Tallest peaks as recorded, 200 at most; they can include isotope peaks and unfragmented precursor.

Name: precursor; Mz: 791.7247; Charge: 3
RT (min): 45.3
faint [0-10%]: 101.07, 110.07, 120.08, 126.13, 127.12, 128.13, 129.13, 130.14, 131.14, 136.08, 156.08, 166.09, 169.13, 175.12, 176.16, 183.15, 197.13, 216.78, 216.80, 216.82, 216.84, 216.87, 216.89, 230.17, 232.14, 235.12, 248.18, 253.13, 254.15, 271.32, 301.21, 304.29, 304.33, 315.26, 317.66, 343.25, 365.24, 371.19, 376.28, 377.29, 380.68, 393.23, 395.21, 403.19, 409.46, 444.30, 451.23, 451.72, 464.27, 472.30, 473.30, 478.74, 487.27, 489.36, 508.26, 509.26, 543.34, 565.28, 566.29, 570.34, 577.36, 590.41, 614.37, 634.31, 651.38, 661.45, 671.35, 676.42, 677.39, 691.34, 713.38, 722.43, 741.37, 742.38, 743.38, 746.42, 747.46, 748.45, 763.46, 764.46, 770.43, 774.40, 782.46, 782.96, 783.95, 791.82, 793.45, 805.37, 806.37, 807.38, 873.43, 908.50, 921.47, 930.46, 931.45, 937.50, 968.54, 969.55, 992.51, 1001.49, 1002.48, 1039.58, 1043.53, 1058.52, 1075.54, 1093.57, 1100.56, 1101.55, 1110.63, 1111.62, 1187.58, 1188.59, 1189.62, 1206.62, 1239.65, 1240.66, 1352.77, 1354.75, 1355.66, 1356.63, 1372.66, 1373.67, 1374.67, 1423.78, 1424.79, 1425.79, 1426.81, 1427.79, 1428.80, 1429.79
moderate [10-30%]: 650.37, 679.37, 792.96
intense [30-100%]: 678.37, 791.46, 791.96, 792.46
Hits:
1. [+229.1629]-AADM[+15.9949]GNPVGQSGLGMAYLYGR (0.99)
Modified residues: a TMT 6/10/11-plex tag on the N-terminus and oxidation on M4; Calculated monoisotopic mass: 2372.1456 Da; Mass error: +2.8 ppm; Intensity explained: 18%; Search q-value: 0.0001; Order not shown by the fragments: A2-D3, P7-V8, Y17-L18
Assigned peaks:
* 101.07 = immonium Q
* 126.13 = reporter ion
* 127.12 = reporter ion
* 128.13 = reporter ion
* 129.13 = reporter ion
* 130.14 = reporter ion
* 131.14 = reporter ion
* 136.08 = immonium Y
* 175.12 = y1
* 230.17 = intact tag
* 232.14 = y2
* 301.21 = b1
* 395.21 = y3
* 487.27 = b3
* 634.31 = b4
* 671.35 = y5
* 691.34 = b5
* 741.37 = b6-CH4SO
* 742.38 = y6
* 743.38 = y6 isotope
* 805.37 = b6
* 806.37 = b6 isotope
* 807.38 = b6 2nd isotope
* 873.43 = y7
* 930.46 = y8
* 931.45 = y8 isotope
* 937.50 = b8-CH4SO
* 1001.49 = b8
* 1002.48 = b8 isotope
* 1043.53 = y9
* 1058.52 = b9
* 1100.56 = y10
* 1101.55 = y10 isotope
* 1187.58 = y11
* 1188.59 = y11 isotope
* 1355.66 = y13-NH3
* 1372.66 = y13
* 1373.67 = y13 isotope
* 1374.67 = y13 2nd isotope

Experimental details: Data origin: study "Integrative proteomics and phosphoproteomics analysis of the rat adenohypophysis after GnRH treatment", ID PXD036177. Species sampled: Rattus norvegicus. The sample: material: adenohypophysis; multiplexed conditions: negative control and GnRH (gonadorelin) treated. Proteolytic enzyme: trypsin. Instrument: Q Exactive HF (fragmentation by HCD).